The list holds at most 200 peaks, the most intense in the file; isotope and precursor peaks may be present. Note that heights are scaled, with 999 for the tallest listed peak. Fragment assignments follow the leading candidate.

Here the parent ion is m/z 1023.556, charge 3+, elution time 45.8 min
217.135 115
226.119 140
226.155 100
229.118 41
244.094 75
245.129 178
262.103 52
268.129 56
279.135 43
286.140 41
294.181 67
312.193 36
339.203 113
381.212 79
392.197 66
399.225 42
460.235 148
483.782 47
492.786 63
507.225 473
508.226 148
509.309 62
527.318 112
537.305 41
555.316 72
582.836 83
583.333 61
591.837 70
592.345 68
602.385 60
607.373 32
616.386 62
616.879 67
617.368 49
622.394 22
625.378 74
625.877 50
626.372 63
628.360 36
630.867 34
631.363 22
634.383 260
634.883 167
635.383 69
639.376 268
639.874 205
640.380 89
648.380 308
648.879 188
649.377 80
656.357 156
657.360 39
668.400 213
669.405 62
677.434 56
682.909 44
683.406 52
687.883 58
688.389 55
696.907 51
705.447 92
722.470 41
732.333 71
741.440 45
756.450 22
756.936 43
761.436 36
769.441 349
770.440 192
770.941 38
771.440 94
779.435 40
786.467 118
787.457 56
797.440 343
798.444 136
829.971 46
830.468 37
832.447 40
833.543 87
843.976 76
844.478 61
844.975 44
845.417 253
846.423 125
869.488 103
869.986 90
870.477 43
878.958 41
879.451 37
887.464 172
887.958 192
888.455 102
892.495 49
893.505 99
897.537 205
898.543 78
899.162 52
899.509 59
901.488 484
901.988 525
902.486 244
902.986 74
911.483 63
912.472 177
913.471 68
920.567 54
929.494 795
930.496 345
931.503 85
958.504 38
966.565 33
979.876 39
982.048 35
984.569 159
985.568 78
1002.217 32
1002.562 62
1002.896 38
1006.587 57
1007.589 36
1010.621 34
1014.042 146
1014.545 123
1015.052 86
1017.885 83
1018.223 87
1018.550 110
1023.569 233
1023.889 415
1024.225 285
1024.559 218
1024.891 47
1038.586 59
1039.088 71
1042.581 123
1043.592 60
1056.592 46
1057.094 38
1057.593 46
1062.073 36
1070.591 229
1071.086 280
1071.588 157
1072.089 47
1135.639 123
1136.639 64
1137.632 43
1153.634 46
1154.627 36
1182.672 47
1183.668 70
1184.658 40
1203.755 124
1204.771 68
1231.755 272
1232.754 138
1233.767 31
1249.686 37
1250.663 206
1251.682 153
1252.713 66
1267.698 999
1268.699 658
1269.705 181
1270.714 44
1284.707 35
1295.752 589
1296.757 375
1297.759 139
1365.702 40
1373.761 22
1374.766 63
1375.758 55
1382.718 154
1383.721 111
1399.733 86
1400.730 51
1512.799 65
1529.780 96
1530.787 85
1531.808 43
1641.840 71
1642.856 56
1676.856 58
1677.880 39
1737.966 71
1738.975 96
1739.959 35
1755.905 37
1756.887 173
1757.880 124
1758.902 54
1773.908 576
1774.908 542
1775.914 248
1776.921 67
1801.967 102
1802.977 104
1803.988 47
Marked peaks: y2+ 262.103, y7+ 832.447, y8+ 929.494, y9+ 1042.581, y11+ 1267.698, y12+ 1382.718, y13+ 1529.780, y14+ 1676.856, y15+ 1773.908, y15++ 887.464, b4+ 460.235, b6+ 656.357, b7+ 769.441, b8+ 897.537, b9+ 984.569, b9++ 492.786, b11+ 1182.672, b11++ 591.837, b12+ 1295.752, b12++ 648.380, b13++ 696.907, b15++ 843.976, b16+ 1801.967, b16++ 901.488, b18++ 1014.042, b19++ 1070.591, y2-H2O+ 244.094, y8-H2O+ 911.483, y8-NH3+ 912.472, y11-H2O+ 1249.686, y11-NH3+ 1250.663, y12-NH3+ 1365.702, y15-H2O+ 1755.905, y15-NH3+ 1756.887, b7-CH4SO+ 705.447, b8-CH4SO+ 833.543, b9-CH4SO+ 920.567, b9-H2O+ 966.565, b9-H2O++ 483.782, b11-H2O++ 582.836, b12-CH4SO+ 1231.755, b12-H2O++ 639.376, b14-H2O++ 761.436, b16-CH4SO+ 1737.966, b19-NH3++ 1062.073, a6+ 628.360, precursor-CH4SO+++ 1002.217, precursor-NH3+++ 1017.885, int. PF-CO 217.135, int. PQ 226.119, int. PK 226.155, int. DL 229.118, int. PF 245.129, int. SPT-H2O 268.129, int. SPT 286.140, int. PTI-H2O 294.181, int. PTI 312.193, int. PQI 339.203, int. PFF 392.197, int. SPTI 399.225, int. PFFD 507.225, int. PKLTD 555.316, int. PVLKSP 622.394, int. PKLTDL 668.400, int. PQIPKL 677.434, int. PFFDPQ 732.333, int. PFFD M+1 508.226, b11-H2O++ M+1 583.333, b12-H2O++ M+1 639.874, b12-H2O++ M+2 640.380, b12++ M+1 648.879, b12++ M+2 649.377, b6+ M+1 657.360, int. PKLTDL M+1 669.405, b7+ M+1 770.440, b7+ M+2 771.440, b15++ M+1 844.478, b15++ M+2 844.975, y15++ M+1 887.958, y15++ M+2 888.455, b8+ M+1 898.543, b16++ M+1 901.988, b16++ M+2 902.486, b16++ M+3 902.986, y8-NH3+ M+1 913.471, y8+ M+1 930.496, y8+ M+2 931.503, b9+ M+1 985.568, b18++ M+1 1014.545, b18++ M+2 1015.052, precursor-NH3+++ M+1 1018.223, precursor-NH3+++ M+2 1018.550, y9+ M+1 1043.592, b19++ M+1 1071.086, b19++ M+2 1071.588, b19++ M+3 1072.089, b12-CH4SO+ M+1 1232.754, b12-CH4SO+ M+2 1233.767, y11+ M+1 1268.699, y11+ M+2 1269.705, y11+ M+3 1270.714, b12+ M+1 1296.757, b12+ M+2 1297.759, y12+ M+1 1383.721, y13+ M+1 1530.787, b16-CH4SO+ M+1 1738.975, y15-NH3+ M+1 1757.880, y15+ M+1 1774.908, y15+ M+2 1775.914, y15+ M+3 1776.921, b16+ M+1 1802.977, b16+ M+2 1803.988
Hits:
* GRVM(+15.99)PVLKSPTIPFFDPQIPKLTDLEN (confidence 99%)
Monoisotopic mass: 3067.6416 Da | From protein: Beta-casein (CSN2, P05814) | Protein's organism: Homo sapiens | Neutral mass: 3067.646 Da | Stretches of unproven order: G1-M4, P5-V6, P10-T11, P17-Q18, K21-L25, E26-N27

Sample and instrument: Sample: Homo sapiens. Sample details: material: breast milk. Fragment ions were generated by HCD.